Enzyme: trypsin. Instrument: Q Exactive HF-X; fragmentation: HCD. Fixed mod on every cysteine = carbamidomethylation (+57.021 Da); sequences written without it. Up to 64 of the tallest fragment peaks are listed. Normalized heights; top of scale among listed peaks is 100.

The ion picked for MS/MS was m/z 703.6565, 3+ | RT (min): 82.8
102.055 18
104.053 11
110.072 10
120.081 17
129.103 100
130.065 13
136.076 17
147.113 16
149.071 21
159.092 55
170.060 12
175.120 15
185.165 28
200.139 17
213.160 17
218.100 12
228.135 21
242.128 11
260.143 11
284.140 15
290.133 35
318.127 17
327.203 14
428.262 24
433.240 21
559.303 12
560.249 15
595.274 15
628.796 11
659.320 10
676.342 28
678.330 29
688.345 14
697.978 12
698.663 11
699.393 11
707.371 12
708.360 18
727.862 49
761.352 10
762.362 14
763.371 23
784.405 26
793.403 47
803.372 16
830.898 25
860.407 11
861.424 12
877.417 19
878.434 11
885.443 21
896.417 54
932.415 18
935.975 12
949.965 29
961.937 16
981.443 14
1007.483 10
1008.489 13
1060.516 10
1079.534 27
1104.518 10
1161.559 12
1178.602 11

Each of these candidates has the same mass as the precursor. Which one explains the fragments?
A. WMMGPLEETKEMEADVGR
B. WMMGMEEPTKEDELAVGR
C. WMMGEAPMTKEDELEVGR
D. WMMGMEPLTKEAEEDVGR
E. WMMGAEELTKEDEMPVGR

E
Matched b and y ions: 5 for A, 6 for B, 5 for C, 5 for D and 12 for E.

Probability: 0.99
Fragment matches: 159.092: imm(W); 896.417: y16++; 290.133: a2; 830.898: y15++; 428.262: y4; 932.415: y8; 102.055: imm(E); 318.127: b2; 961.937: y17++; 803.372: y7; 175.120: y1; 688.345: y6; 697.978: p-NH3+++; 1161.559: y10; 559.303: y5; 104.053: imm(M); 1060.516: y9